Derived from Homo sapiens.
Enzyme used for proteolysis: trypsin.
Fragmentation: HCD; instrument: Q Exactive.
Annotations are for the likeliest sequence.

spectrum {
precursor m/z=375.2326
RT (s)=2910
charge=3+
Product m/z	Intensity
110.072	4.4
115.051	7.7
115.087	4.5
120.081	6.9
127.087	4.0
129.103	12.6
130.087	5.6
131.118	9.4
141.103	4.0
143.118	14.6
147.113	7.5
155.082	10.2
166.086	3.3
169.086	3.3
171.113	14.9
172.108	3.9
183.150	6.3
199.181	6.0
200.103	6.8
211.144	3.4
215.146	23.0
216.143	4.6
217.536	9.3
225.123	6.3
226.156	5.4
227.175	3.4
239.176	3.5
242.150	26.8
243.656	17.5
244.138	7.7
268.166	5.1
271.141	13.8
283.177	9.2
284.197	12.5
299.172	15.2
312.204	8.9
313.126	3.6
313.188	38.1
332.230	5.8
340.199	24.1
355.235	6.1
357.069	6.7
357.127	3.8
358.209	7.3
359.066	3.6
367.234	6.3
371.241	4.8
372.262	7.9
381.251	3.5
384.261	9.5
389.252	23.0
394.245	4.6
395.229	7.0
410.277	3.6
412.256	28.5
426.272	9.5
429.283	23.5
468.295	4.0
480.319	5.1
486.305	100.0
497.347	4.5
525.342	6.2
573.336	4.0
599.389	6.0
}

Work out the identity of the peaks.
147.113,y1
389.252,y2
486.305,y3
243.656,y3^2
573.336,y4
171.113,b2
268.166,b3
381.251,b4
129.103,y1-H2O
130.087,y1-NH3
371.241,y2-H2O
468.295,y3-H2O
143.118,a2
284.197,int(LGL)

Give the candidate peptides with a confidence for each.
IGPLGLSPK[GG]K
Reliability: 99%